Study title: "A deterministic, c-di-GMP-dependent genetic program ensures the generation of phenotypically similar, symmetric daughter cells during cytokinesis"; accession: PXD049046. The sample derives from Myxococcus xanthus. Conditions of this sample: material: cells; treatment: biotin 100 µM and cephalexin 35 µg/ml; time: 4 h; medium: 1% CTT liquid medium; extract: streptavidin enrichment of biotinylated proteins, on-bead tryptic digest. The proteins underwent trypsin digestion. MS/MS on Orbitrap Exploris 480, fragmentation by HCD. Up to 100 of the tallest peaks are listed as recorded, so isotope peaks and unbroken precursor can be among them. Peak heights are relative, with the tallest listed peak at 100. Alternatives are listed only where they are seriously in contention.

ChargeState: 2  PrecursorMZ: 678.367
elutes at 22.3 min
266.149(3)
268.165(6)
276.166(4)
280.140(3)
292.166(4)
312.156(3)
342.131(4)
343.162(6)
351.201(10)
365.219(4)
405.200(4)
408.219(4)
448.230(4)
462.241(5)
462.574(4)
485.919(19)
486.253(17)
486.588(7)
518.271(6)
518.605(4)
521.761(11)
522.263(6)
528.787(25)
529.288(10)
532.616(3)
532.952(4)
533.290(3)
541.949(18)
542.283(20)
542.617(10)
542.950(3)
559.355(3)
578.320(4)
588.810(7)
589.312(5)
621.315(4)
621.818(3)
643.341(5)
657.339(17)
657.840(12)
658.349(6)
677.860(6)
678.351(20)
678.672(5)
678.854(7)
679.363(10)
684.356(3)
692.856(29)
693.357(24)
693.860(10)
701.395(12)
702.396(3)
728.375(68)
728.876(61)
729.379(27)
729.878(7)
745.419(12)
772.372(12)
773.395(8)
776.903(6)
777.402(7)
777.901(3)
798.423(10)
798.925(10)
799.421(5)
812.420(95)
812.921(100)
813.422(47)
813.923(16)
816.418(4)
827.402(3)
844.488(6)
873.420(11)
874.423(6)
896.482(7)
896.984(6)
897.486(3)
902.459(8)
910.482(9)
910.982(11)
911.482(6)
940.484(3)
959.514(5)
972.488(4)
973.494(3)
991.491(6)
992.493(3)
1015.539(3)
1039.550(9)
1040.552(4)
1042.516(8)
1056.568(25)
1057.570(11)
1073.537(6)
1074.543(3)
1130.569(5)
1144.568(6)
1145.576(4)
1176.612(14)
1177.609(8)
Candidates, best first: {"AEVPDVGEVTLAR": "90%"}
Modifications: none
Backbone bonds with an ion: 6 of 12
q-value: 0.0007
Protein match: Spermidine synthase (HNV28_17845, A0A7Y4IJ03)
Location: 10-22
Protein's organism: Myxococcus xanthus
Observed mass: 1354.719 Da
Matched peaks:
* 559.355 = y5
* 745.419 = y7
* 844.488 = y8
* 959.514 = y9
* 1056.568 = y10
* 528.787 = y10^2
* 578.320 = y11^2
* 1039.550 = y10-NH3
* 529.288 = y10^2 M+1
* 1040.552 = y10-NH3 M+1
* 1057.570 = y10 M+1
Likely co-fragmented peptide: LNDLEDALQQAK (2+), giving b3 343.162, y8 902.459, y9 1015.539, y10 1130.569